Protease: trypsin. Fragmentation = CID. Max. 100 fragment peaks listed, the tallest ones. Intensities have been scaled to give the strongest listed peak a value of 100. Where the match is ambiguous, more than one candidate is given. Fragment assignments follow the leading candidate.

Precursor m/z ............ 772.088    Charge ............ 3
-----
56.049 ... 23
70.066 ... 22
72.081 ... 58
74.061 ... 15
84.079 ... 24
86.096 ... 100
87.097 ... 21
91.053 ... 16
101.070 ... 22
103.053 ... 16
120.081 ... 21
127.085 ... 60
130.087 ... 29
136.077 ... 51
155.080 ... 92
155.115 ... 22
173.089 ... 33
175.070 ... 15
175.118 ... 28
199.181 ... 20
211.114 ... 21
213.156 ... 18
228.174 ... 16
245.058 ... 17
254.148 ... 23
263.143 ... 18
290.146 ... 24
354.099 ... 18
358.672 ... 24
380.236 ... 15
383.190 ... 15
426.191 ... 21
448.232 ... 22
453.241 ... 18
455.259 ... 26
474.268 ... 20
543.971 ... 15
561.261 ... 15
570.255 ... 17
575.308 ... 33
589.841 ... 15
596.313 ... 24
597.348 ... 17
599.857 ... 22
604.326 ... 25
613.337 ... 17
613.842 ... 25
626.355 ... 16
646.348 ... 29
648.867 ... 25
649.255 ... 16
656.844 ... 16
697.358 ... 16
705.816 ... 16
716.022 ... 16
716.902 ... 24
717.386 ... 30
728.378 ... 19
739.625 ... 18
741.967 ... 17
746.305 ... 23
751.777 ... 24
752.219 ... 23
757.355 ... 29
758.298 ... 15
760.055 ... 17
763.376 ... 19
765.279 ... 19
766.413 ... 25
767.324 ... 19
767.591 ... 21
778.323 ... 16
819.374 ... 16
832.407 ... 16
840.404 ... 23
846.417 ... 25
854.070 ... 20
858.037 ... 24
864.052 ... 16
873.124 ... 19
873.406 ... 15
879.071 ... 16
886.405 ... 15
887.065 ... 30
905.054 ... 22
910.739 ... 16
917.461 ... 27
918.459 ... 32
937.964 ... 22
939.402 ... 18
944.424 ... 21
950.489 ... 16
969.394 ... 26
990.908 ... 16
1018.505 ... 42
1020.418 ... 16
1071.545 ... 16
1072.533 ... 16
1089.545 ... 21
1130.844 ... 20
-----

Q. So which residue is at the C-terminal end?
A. Arginine (R).

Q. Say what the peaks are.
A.
175.118: y1
290.146: y2
474.268: y4
575.308: y5
646.348: y6
717.386: y7
846.417: y8
917.461: y9
1018.505: y10
1089.545: y11
626.355: b6
613.337: b12^2
648.867: b13^2
1071.545: y11-H2O
1072.533: y11-NH3
656.844: y13-H2O^2
127.085: b2-NH3^2
455.259: b9-H2O^2
604.326: b12-H2O^2
766.413: prec-NH3^3
72.081: immonium V
74.061: immonium T
86.096: immonium L/I
101.070: immonium Q
613.842: b12^2 M+1

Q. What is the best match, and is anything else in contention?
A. LRDAGITTVGQLATAEAATLADR
Posterior probability: 99%

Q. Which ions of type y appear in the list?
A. y1, y2, y4, y5, y6, y7, y8, y9, y10 and y11.

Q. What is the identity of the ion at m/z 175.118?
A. m/z 175.118 is assigned as y1, that is, the last residue (R), charge 1+.

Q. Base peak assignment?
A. The m/z 86.096 peak is immonium L/I, meaning the immonium ion of leucine or isoleucine.

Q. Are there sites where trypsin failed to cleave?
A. Cleavage did not occur after R2; the total is 1.